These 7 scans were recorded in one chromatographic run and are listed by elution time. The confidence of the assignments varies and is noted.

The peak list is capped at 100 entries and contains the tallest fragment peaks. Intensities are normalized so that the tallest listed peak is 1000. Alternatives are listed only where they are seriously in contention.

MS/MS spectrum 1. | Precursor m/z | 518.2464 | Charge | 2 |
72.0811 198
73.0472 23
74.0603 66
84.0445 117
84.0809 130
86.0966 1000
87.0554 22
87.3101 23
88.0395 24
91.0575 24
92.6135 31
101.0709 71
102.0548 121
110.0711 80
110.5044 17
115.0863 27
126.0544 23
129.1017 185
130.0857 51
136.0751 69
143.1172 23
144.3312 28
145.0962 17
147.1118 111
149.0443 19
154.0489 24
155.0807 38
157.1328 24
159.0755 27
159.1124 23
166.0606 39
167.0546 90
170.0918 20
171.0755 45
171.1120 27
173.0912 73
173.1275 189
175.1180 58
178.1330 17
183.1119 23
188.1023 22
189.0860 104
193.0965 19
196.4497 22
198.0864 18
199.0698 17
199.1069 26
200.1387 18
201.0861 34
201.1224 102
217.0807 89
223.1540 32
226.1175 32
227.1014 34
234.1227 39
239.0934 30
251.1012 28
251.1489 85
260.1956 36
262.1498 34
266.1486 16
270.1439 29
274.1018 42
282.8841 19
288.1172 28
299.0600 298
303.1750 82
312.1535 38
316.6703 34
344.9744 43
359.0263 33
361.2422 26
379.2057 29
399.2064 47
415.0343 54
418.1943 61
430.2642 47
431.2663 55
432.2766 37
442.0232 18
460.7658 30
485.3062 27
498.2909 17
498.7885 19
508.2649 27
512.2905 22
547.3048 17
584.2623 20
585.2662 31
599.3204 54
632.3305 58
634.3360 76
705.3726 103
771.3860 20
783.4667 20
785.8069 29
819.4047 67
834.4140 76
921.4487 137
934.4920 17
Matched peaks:
84.0445  E-18 immonium
86.0966  L/I immonium
102.0548  E immonium
110.0711  H immonium
136.0751  Y immonium
175.1180  y(1)
189.0860  a(2)
199.0698  b(2)-18
217.0807  b(2)
262.1498  y(2)
274.1018  b(3)
399.2064  y(3)
512.2905  y(4)
599.3204  y(5)
819.4047  y(7)
Call: SEGYSIHSR, very likely
Precursor mass error: +0.1 ppm
Cleavages seen: 7 of 8
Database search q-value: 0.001

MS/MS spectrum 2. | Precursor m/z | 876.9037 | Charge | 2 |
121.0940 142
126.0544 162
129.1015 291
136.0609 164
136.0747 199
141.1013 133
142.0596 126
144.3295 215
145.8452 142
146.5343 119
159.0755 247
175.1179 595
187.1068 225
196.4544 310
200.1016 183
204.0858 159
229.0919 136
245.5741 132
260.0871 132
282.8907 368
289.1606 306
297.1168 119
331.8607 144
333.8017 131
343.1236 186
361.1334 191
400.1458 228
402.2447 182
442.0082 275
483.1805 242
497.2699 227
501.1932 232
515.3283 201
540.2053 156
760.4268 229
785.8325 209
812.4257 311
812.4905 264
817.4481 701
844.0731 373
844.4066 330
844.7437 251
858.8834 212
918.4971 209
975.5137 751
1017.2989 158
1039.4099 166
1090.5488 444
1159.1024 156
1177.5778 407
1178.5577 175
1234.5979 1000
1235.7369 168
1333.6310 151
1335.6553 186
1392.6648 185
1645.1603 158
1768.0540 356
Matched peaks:
159.0755  b(2)
175.1179  y(1)
260.0871  internal-GSD
289.1606  y(2)
343.1236  b(4)-18
361.1334  b(4)
400.1458  b(5)-18
402.2447  y(3)
501.1932  b(6)-18
515.3283  y(4)
760.4268  y(7)
817.4481  y(8)
918.4971  y(9)
975.5137  y(10)
1090.5488  y(11)
1177.5778  y(12)
1234.5979  y(13)
1335.6553  y(14)
1392.6648  y(15)
Call: TGSDGTGSDGTGSGTLLNR, near certain
Precursor mass error: +0.4 ppm
Cleavages seen: 14 of 18
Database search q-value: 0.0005

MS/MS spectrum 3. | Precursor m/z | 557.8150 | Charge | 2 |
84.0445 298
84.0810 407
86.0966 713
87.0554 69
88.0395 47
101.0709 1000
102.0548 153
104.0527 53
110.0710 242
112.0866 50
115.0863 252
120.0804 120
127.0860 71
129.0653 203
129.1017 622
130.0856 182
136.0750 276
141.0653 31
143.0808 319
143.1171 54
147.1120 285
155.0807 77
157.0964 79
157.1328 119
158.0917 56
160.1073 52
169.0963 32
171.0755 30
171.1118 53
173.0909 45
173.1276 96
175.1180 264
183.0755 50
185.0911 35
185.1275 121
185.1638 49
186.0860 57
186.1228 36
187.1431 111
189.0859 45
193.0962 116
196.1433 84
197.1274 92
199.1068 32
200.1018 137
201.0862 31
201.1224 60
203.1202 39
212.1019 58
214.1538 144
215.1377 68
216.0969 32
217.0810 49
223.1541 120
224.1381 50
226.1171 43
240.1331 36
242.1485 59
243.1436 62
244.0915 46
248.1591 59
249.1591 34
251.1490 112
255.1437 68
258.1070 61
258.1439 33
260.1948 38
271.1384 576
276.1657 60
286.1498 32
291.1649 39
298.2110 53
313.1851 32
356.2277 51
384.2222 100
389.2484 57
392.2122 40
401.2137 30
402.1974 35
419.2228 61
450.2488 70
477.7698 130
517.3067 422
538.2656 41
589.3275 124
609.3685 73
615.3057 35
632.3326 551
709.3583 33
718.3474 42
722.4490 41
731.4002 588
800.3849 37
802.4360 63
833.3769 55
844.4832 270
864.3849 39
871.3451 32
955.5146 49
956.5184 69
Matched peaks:
84.0445  Q-17 immonium
86.0966  L/I immonium
101.0709  Q immonium
112.0866  R-17 immonium
115.0863  a(2)
143.0808  b(2)
158.0917  y(1)-17
175.1180  y(1)
243.1436  a(3)
271.1384  b(3)
276.1657  y(2)
313.1851  internal-AQI
356.2277  a(4)
384.2222  b(4)
389.2484  y(3)
477.7698  y(8)-18^2+
517.3067  y(4)
615.3057  y(5)-17
632.3326  y(5)
731.4002  y(6)
844.4832  y(7)
955.5146  y(8)-17
Call: AAQIVN(deam)QLTR, near certain
Precursor mass error: +1.1 ppm
Cleavages seen: 8 of 9
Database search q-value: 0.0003

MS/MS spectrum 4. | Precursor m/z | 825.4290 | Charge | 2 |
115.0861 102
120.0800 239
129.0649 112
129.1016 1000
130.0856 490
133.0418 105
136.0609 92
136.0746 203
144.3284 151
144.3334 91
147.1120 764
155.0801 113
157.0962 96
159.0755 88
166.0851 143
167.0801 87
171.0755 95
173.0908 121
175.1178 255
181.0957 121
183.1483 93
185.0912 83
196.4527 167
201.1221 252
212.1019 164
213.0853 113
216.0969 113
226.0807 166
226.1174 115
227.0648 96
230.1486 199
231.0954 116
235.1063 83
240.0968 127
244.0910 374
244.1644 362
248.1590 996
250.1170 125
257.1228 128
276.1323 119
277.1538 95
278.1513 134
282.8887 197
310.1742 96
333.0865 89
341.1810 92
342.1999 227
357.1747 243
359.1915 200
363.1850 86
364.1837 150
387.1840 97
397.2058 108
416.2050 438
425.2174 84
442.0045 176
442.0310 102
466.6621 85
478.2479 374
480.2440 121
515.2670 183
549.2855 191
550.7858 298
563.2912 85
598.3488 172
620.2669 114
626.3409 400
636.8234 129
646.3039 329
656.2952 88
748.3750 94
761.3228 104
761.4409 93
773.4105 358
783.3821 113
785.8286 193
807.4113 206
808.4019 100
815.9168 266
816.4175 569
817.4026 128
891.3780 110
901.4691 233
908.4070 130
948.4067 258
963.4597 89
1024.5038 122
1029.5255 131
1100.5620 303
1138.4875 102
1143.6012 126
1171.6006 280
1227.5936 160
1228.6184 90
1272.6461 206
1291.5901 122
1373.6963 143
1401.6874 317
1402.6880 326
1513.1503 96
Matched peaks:
120.0800  F immonium
129.1016  y(1)-18
130.0856  y(1)-17
147.1120  y(1)
230.1486  y(2)-18
248.1590  y(2)
359.1915  y(3)-18
416.2050  b(3)
478.2479  y(4)
515.2670  b(8)^2+
549.2855  y(5)
550.7858  b(9)^2+
598.3488  a(5)
626.3409  b(5)
636.8234  b(11)^2+
748.3750  y(7)
773.4105  b(6)
815.9168  prec-18^2+
816.4175  prec-17^2+
901.4691  b(7)
1029.5255  b(8)
1100.5620  b(9)
1143.6012  a(10)
1171.6006  b(10)
1272.6461  b(11)
1373.6963  a(12)
1401.6874  b(12)
1402.6880  b(12) isotope
Call: RMQPIFQQAATETK isolated at M+1, near certain
Cleavages seen: 10 of 13
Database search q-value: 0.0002

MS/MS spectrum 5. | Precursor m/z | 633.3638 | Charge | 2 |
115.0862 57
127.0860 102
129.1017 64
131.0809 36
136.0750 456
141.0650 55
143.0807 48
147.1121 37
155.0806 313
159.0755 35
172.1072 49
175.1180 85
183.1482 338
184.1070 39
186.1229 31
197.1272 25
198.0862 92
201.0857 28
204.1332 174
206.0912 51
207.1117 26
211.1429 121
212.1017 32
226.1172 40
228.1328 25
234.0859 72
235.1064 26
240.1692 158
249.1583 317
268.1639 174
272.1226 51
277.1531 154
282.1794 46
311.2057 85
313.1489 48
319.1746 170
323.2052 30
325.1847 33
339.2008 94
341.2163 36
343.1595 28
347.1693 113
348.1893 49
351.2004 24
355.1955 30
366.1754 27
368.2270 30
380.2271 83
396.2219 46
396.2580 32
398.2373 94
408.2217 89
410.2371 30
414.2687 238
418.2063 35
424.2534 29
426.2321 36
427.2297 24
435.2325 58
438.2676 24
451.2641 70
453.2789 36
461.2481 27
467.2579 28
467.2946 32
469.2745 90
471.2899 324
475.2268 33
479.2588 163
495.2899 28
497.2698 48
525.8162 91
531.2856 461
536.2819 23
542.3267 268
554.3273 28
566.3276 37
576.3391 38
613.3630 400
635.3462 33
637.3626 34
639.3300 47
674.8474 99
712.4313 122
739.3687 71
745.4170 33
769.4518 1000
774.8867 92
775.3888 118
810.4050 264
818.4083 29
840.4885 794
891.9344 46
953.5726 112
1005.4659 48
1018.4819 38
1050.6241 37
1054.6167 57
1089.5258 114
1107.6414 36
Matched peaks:
115.0862  internal-AA-28
127.0860  internal-GP-28
129.1017  y(1)-18
131.0809  a(2)
141.0650  b(2)-18
143.0807  internal-AA
147.1121  y(1)
155.0806  internal-GP
159.0755  b(2)
183.1482  internal-PI-28
186.1229  y(2)-18
198.0862  b(3)-18
204.1332  y(2)
211.1429  internal-PI
226.1172  internal-AGP
228.1328  internal-AGV
268.1639  internal-GPI
282.1794  internal-PIA
313.1489  b(4)
325.1847  internal-GPLG
339.2008  internal-GPIA
341.2163  internal-IAGV
396.2580  y(4)-18
398.2373  a(5)
408.2217  b(5)-18
414.2687  y(4)
426.2321  b(5)
438.2676  internal-PIAGV
469.2745  a(6)
471.2899  y(5)
479.2588  b(6)-18
497.2698  b(6)
525.8162  y(12)^2+
536.2819  b(7)-18
542.3267  y(6)
554.3273  y(13)^2+
613.3630  y(7)
635.3462  b(8)-18
712.4313  y(8)
769.4518  y(9)
840.4885  y(10)
953.5726  y(11)
1050.6241  y(12)
1107.6414  y(13)
Call: GTGPIAGVAAGPLGK, likely

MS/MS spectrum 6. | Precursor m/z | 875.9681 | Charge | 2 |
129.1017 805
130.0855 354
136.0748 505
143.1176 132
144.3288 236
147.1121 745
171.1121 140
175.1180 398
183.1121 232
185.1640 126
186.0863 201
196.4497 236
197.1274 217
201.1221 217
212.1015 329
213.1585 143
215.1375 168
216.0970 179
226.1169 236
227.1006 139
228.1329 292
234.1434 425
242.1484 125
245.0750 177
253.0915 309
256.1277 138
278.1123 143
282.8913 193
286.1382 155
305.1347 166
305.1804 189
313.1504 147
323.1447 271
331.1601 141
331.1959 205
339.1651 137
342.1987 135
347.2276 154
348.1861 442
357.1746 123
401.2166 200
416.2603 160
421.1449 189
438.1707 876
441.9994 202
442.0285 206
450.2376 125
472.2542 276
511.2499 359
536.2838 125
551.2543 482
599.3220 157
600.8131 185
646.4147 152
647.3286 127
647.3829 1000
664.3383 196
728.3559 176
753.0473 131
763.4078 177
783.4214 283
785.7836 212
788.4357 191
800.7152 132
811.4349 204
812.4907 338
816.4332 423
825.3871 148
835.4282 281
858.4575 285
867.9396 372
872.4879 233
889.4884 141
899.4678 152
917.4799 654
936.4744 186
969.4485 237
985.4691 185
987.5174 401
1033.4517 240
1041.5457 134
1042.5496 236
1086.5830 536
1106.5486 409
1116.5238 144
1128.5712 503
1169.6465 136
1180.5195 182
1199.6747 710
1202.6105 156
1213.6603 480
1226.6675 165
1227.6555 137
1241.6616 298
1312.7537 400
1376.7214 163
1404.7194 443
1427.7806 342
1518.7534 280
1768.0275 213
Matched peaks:
175.1180  y(1)
186.0863  b(2)
305.1347  b(3)-18
323.1447  b(3)
342.1987  internal-DII
416.2603  y(3)
421.1449  b(4)-17
438.1707  b(4)
551.2543  b(5)
664.3383  b(6)
763.4078  b(7)
872.4879  y(7)
987.5174  y(8)
1086.5830  y(9)
1199.6747  y(10)
1312.7537  y(11)
1427.7806  y(12)
Call: ANHDIIVDNQTIQLR isolated at M+1, near certain
Cleavages seen: 9 of 14
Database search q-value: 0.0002

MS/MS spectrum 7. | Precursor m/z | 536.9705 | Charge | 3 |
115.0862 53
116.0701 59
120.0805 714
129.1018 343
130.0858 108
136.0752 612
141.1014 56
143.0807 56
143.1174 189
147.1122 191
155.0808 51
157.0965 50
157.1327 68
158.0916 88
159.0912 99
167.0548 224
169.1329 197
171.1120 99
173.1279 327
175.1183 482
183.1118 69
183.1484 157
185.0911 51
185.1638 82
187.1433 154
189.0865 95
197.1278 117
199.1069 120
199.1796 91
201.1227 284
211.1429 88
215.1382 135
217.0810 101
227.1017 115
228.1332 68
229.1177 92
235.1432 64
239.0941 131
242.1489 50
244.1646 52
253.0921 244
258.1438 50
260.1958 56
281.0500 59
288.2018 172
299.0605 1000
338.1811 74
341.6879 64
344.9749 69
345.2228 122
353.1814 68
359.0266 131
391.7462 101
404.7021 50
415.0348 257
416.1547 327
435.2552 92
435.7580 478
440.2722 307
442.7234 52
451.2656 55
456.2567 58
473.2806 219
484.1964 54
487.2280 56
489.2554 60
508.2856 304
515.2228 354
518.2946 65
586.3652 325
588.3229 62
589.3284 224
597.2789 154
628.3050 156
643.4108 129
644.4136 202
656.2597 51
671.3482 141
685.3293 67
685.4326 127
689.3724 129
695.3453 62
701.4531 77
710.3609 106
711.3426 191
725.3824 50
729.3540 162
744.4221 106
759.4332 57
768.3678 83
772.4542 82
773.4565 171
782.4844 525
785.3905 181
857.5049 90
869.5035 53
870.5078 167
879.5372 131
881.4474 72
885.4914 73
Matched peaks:
136.0752  Y immonium
158.0916  y(1)-17
175.1183  y(1)
253.0921  b(2)
288.2018  y(2)
345.2228  y(3)
391.7462  y(7)^2+
404.7021  b(7)-18^2+
416.1547  b(3)
440.2722  y(8)^2+
456.2567  y(4)-17
473.2806  y(4)
487.2280  a(4)
515.2228  b(4)
586.3652  y(5)
628.3050  b(5)
685.4326  y(6)
711.3426  b(6)-18
729.3540  b(6)
782.4844  y(7)
879.5372  y(8)
Call: DHYVITPPVLQGLR isolated at M+1, near certain
Cleavages seen: 12 of 13
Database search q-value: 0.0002

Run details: The biological material was derived from Sparus aurata. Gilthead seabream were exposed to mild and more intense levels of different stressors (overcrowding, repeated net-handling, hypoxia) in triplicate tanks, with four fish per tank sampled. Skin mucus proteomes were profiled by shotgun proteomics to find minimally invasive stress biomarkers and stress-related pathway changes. Sample conditions: material: skin mucus; treatment: hypoxia. The digestion used trypsin. Source instrument: Q Exactive.